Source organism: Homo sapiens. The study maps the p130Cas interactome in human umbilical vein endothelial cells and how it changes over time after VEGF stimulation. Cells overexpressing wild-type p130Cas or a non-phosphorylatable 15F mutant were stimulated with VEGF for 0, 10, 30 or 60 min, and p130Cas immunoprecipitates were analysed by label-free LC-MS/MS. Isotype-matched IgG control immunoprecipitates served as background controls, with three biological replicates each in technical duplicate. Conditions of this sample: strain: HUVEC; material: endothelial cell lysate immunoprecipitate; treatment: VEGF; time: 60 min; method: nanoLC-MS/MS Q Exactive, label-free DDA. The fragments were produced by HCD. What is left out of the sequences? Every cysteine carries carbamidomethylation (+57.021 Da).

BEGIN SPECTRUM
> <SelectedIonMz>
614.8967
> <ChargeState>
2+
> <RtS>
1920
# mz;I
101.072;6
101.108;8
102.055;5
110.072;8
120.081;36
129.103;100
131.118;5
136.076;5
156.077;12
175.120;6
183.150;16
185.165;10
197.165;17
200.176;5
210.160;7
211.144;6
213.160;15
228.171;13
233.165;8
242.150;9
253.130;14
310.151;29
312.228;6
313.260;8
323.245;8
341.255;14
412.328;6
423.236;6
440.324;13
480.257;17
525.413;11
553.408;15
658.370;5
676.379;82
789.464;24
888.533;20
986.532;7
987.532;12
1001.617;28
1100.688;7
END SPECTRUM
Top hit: KVIVIPVGIGPH
Estimated confidence: 99%
Molecular formula: C59H101N15O13
Monoisotopic mass: 1227.7703 Da
Precursor error: +6.9 ppm
Matched intensity: 62%
Bonds covered: 10 of 11
From protein: von Willebrand factor (VWF, P04275)
Residues: 1408-1419
Protein's organism: Homo sapiens
Fragment assignments:
676.379: y7
310.151: y3
1001.617: y10
789.464: y8
888.533: y9
480.257: y5
553.408: b5
213.160: internal VI
253.130: y2
341.255: b3
228.171: b2
440.324: b4
156.077: y1
525.413: a5
185.165: internal VI-CO
110.072: imm. H
101.108: a1
323.245: b3-H2O
313.260: a3
1100.688: y11
210.160: b2-H2O
312.228: internal VIV
412.328: a4
211.144: b2-NH3
423.236: y4
200.176: a2